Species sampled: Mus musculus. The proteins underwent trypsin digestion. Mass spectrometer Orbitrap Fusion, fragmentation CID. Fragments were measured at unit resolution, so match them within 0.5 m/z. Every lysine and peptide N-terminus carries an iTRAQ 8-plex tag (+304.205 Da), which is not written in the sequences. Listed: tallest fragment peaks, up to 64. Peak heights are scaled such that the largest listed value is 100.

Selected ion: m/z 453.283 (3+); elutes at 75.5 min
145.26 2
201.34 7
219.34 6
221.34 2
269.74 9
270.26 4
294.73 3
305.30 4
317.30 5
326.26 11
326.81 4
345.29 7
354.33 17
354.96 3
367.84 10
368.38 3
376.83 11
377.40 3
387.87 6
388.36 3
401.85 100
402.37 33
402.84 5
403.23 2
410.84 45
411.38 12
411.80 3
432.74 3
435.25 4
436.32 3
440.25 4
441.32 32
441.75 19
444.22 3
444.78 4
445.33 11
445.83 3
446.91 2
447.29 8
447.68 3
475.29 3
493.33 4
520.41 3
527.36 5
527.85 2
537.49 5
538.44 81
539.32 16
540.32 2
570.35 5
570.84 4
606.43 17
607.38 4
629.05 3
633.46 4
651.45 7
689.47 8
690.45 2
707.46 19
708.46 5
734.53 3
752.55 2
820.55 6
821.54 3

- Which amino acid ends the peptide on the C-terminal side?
  K (lysine).

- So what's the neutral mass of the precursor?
  The calculation (m/z − 1.00728) × 3 returns 1356.827 Da.

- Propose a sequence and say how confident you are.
  STLTLSK, strong, 90%

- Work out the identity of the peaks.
  269.74 → y2^2
326.26 → y3^2
354.33 → b4^2
367.84 → y4-H2O^2
376.83 → y4^2
401.85 → b5-H2O^2
410.84 → b5^2
445.33 → b6-H2O^2
493.33 → b2
520.41 → y2-H2O
538.44 → y2
539.32 → y2+i
606.43 → b3
607.38 → b3+i
633.46 → y3-H2O
651.45 → y3
689.47 → b4-H2O
690.45 → b4-H2O+i
707.46 → b4
708.46 → b4+i
752.55 → y4
820.55 → b5
821.54 → b5+i

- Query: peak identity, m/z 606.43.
  m/z 606.43 is b3: the first 3 residues (STL), charge 1+.

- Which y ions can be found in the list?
  y2, y3 and y4.

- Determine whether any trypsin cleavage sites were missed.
  Missed sites: 0.